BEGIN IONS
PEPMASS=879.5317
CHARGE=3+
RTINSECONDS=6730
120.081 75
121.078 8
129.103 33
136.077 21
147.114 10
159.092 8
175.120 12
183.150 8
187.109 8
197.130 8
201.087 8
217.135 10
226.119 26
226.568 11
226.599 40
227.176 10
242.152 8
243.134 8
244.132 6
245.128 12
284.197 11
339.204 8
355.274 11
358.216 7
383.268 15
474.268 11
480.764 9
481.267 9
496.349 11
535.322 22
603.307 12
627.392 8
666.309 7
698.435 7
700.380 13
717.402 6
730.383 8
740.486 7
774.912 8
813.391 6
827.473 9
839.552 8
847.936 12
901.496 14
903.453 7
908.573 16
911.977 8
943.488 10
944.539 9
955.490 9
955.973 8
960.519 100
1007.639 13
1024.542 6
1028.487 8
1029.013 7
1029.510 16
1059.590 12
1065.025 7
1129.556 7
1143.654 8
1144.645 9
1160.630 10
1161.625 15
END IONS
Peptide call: LLGVLLMVSVPAGLLTVPFLENVNK - 99%
Theoretical neutral mass: 2635.5387 Da
Precursor error: +13.1 ppm
Order taken from the database: L6-M7, S9-L15, P18-L20, N22-N24
Fragment matches: 960.519 y8, 120.081 imm. F, 129.103 y1-18, 226.119 PAG internal, 908.573 b9-18, 383.268 b4, 1007.639 b10-18, 1059.590 y9, 603.307 y5, 245.128 PF internal, 355.274 a4, 496.349 b5, 474.268 y4, 284.197 b3, 943.488 y8-17, 217.135 PF-28 internal, 227.176 b2, 1160.630 y10, 147.114 y1, 481.267 y8^2 13C, 480.764 y8^2, 242.152 AGL internal, 197.130 VP internal, 187.109 VS internal, 339.204 PAGL internal, 243.134 LE internal, 839.552 b8, 740.486 b7, 358.216 LLM internal, 244.132 y2-17

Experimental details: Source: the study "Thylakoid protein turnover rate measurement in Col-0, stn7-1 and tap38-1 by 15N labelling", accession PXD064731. Species: Arabidopsis thaliana. Sample details: strain: Col-0; genotype: wild type; treatment: 15N metabolic labelling. Digested with trypsin. Acquired on Orbitrap Exploris 240 with HCD.